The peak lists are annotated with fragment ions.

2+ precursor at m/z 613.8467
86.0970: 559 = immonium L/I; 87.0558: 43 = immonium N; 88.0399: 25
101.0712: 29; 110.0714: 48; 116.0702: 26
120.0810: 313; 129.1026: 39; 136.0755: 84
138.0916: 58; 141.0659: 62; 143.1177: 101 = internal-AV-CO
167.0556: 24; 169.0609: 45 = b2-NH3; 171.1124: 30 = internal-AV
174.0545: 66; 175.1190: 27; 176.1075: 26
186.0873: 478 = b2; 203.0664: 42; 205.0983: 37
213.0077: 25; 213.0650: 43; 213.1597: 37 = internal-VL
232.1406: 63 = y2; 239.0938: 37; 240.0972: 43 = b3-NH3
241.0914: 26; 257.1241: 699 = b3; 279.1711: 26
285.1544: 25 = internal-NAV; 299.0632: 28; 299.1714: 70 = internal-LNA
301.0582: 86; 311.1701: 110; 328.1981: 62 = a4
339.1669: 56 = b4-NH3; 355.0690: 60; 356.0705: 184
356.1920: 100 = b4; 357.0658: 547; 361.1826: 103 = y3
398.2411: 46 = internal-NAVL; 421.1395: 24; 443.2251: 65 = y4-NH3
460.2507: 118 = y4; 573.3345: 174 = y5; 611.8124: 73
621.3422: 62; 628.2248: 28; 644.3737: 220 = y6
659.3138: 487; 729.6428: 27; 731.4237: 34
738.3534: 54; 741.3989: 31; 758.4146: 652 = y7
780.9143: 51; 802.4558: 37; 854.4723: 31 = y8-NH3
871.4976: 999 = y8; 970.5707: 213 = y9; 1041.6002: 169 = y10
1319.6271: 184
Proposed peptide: ANAVLNALVERG 0.99
Mods: none; Calculated mass: 1225.6779 Da; Precursor mass error: +0.8 ppm; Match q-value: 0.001; Observed mass: 1225.679 Da; Cleavage: one end was not made by the enzyme

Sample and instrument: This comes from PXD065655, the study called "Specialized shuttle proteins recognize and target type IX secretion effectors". Sample species: Flavobacterium johnsoniae. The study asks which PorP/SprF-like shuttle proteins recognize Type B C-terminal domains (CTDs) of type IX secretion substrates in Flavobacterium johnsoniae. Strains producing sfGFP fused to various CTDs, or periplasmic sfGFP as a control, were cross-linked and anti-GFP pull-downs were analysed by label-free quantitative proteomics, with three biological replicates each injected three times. Conditions of this sample: strain: CJ1827 (streptomycin-resistant derivative of ATCC 17061); material: cell lysate; medium: Casitone Yeast Extract (CYE); extract: anti-GFP co-immunoprecipitation after DSSO cross-linking. Proteins were digested with trypsin. MS used: Q Exactive Plus. Multiply charged fragments may be listed at their singly charged m/z, since the data were charge-deconvoluted.